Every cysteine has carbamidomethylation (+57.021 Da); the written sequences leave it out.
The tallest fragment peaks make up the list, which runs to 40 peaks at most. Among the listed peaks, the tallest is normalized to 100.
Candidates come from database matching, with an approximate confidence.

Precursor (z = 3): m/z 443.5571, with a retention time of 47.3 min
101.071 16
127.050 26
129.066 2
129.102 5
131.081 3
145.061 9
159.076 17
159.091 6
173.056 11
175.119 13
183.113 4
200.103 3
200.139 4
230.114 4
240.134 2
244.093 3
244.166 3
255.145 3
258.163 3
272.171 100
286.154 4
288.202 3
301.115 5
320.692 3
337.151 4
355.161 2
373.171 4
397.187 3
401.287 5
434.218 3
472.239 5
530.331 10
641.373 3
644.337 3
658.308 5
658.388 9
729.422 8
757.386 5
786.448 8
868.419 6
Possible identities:
* GDQVWVEKDPR 0.98
Mods: none
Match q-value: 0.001
Stretches of unproven order: G1-D2, V4-V6, E7-D9
Peak assignments:
m/z 272.171: y2
m/z 101.071: Q immonium
m/z 175.119: y1
m/z 173.056: b2
m/z 145.061: a2
m/z 159.091: W immonium
m/z 472.239: internal-VEKD
m/z 301.115: b3
m/z 373.171: internal-EKD
m/z 286.154: internal-VW
m/z 255.145: y2-NH3
m/z 244.093: internal-DQ
m/z 644.337: y5
m/z 355.161: internal-EKD-H2O
Probably mixed in: TGAQELLR/2 at m/z 444.25, with b2 159.076, b3 230.114, y2 288.202, y3 401.287, y4 530.331, y5 658.388, y6 729.422, y7 786.448

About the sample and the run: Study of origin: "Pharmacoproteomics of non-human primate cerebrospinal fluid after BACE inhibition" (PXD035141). The biological material was derived from Macaca mulatta. CSF (50 µL) digested with LysC and trypsin by FASP, desalted on C18 STAGE tips. 1 µg peptides on EASY-nLC 1000, 50 cm C18 column, 270 min gradient, Q Exactive, top 10 fragmentation, label-free quantification. Sample details: material: cerebrospinal fluid. The proteins were cleaved with trypsin. Precursors were fragmented using HCD; instrument: Q Exactive.